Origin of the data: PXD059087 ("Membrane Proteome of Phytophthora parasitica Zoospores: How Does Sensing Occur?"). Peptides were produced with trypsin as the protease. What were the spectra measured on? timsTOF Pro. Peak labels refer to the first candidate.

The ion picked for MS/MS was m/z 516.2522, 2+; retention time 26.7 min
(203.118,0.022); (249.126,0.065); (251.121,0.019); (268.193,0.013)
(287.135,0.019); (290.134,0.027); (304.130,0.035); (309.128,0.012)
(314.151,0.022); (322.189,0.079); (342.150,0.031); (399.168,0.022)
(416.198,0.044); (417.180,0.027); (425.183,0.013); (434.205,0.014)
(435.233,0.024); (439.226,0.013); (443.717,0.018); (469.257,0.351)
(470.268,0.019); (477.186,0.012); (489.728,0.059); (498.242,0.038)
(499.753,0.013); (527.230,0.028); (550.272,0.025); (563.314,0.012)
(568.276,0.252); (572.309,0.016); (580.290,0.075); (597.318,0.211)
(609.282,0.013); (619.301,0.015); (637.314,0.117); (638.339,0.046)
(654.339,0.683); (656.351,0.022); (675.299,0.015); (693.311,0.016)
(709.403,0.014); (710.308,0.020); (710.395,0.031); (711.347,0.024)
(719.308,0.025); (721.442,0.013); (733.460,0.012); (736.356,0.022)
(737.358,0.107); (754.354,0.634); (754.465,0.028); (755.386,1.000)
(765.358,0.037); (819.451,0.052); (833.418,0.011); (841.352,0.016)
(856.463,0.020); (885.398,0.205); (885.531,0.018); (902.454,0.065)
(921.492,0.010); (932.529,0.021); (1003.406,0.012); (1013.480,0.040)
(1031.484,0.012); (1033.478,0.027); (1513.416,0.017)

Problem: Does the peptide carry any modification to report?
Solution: No, none.

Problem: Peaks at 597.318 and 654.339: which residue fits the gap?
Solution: The observed gap, 57.021, agrees with the residue mass of glycine (G), 57.021.

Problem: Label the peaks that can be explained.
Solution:
  322.189 y2 +FR
  469.257 y3 +F
  597.318 y4 +Q
  654.339 y5 +G
  755.386 y6 +T
  902.454 y7 +F
  580.290 y4-NH3
  637.314 y5-NH3
  417.180 b4-H2O
  249.126 a2
  287.135 int TGQ
  434.205 int FTGQ

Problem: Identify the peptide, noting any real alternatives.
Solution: EFTGQFFR [confident, 99%]

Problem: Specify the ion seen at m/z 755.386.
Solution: m/z 755.386 = y6; the last 6 residues (TGQFFR), charge 1+.

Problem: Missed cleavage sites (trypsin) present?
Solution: Missed sites: 0.

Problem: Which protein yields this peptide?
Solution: Dynein-1, subspecies f (L914_13815, W2KQW1), residues 128 to 135.